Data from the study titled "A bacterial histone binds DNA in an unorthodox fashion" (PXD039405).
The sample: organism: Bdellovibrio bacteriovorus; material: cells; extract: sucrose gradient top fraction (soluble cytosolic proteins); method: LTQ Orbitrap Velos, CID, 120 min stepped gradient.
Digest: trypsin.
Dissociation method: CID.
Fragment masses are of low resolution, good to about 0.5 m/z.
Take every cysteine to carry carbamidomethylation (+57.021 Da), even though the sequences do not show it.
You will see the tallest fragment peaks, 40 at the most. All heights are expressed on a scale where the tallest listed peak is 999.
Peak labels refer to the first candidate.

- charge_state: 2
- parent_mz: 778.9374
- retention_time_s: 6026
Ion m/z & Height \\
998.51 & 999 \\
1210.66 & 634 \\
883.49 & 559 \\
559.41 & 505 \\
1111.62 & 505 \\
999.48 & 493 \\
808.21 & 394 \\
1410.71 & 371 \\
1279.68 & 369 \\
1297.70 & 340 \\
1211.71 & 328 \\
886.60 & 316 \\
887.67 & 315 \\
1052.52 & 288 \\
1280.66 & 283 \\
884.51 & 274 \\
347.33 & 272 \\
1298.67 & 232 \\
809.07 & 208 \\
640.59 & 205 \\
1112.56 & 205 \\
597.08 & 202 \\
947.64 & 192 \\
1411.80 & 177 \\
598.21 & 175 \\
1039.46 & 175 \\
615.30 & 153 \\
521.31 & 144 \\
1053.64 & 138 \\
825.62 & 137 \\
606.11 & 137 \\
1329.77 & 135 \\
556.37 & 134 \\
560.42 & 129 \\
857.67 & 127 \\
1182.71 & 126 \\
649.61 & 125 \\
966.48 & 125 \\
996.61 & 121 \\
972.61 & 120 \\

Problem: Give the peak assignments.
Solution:
| m/z | ion |
|---|---|
| 347.33 | y3 +SIK |
| 559.41 | y5 +IV |
| 886.60 | y8 +PDD |
| 1329.77 | y12 |
| 883.49 | b8 |
| 998.51 | b9 +D |
| 1111.62 | b10 +I |
| 556.37 | b10^2+ |
| 1210.66 | b11 +V |
| 606.11 | b11^2+ |
| 1297.70 | b12 +S |
| 649.61 | b12^2+ |
| 1410.71 | b13 +I |
| 1279.68 | b12-H2O |
| 1182.71 | a11 |
| 560.42 | y5 M+1 |
| 884.51 | b8 M+1 |
| 999.48 | b9 M+1 |
| 1112.56 | b10 M+1 |
| 1211.71 | b11 M+1 |
| 1298.67 | b12 M+1 |
| 1411.80 | b13 M+1 |

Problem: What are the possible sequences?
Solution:
  NISSLRPDDIVSIK (99%)

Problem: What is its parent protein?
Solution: ATP-dependent DNA helicase RecG (B9G79_07595, A0A1Z3NDA2, Bdellovibrio bacteriovorus), residues 50 to 63.